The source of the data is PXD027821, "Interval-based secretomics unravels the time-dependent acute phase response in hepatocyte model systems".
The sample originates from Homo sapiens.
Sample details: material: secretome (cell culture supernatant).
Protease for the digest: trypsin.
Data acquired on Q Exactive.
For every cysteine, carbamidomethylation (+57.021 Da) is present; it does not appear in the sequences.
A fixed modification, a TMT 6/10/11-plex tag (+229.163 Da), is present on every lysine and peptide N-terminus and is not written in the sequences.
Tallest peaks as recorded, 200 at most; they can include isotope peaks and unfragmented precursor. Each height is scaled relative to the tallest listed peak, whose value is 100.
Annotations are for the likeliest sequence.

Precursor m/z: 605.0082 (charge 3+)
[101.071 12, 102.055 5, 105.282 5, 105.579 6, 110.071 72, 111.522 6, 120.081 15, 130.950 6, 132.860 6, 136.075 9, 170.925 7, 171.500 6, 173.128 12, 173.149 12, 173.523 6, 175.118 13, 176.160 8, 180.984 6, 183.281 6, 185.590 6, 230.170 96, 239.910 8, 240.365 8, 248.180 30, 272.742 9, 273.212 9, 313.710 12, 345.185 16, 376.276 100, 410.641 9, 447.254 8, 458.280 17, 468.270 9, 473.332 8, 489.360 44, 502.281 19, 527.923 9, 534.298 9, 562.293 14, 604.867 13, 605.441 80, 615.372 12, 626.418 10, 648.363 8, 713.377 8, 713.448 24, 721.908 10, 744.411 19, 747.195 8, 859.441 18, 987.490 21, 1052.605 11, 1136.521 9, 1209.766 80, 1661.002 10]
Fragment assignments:
376.276	y1
230.170	intact tag
110.071	imm. H
489.360	y2
713.448	y4
987.490	b7
502.281	b3
744.411	b5
859.441	b6
615.372	b4
101.071	imm. Q
313.710	y3++
1052.605	y7-NH3
626.418	y3
102.055	imm. E
Suggested sequence: NGTLEDQLSHLK - 90%
PTMs: only the fixed ones
Molecular formula: C73[13C]8H135N19[15N]2O25
Mass error: -6.6 ppm
Share of listed intensity explained: 48%
Bonds covered: 9 of 11
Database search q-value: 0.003
Protein match: Alpha-actinin-4 (ACTN4, O43707)
Taxon: Homo sapiens
Measured neutral mass: 1812.003 Da
Stretches of unproven order: N1-T3